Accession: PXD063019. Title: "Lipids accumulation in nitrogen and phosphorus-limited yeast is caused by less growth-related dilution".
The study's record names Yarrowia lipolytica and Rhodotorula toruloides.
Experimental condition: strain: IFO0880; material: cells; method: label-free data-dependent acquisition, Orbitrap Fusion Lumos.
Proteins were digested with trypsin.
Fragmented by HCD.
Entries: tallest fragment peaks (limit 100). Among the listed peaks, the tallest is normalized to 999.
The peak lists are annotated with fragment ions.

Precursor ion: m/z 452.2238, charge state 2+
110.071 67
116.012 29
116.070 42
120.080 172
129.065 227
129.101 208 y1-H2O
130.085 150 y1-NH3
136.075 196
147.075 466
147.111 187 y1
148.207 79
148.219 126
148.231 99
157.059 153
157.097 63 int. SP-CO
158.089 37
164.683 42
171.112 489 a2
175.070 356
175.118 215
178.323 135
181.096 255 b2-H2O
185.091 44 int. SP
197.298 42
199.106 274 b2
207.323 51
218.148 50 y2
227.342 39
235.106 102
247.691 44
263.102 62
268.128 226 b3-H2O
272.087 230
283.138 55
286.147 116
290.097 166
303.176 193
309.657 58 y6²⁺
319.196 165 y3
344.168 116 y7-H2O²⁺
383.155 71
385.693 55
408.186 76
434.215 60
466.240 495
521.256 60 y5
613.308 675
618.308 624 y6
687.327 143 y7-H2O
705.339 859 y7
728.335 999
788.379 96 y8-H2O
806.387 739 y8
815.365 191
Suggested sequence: PTSPSDTAK [secure, 99%]
Modified residues: none | Elemental formula: C37H62N10O16 | Calculated monoisotopic mass: 902.4345 Da | Mass error: -1.6 ppm | Explained intensity: 44% | Observed mass: 902.433 Da | Termini: one end was not made by the enzyme | Order not fixed by the main ion series: S5-D6